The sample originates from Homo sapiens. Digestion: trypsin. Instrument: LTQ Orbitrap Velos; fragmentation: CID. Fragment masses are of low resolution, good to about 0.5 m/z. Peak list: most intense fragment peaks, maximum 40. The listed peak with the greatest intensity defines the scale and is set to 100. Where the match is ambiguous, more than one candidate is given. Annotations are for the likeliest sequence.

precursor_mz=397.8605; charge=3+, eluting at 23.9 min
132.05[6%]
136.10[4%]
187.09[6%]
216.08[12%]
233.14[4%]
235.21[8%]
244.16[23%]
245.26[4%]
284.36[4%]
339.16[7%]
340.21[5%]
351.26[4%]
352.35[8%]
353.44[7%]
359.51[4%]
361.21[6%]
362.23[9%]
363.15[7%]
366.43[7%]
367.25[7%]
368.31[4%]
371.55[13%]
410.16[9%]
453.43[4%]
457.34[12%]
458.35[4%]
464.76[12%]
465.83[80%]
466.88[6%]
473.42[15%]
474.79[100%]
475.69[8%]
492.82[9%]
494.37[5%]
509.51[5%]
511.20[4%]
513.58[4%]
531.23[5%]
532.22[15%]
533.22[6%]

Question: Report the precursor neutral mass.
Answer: The expression (m/z − 1.00728) × 3 evaluates to 1190.560 Da.

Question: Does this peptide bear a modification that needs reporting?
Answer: Yes, this peptide has a heavy SILAC label on K10.

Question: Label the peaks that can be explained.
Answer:
410.16: y7++
474.79: y8++
244.16: b2+
362.23: b6++
465.83: y8-H2O++
216.08: a2+

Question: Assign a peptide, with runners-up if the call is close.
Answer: {"GWENHVEGQK[Label:13C(6)15N(2)]": 0.99}

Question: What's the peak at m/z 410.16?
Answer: The peak at m/z 410.16 is assigned to y7++, which represents the last 7 residues (NHVEGQK), charge 2+.

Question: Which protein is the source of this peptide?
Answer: Cytoplasmic dynein 1 heavy chain 1 (DYNC1H1, Q14204), residues 672 to 681.

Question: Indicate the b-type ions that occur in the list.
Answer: b2 and b6.

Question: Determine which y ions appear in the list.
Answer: y7 and y8.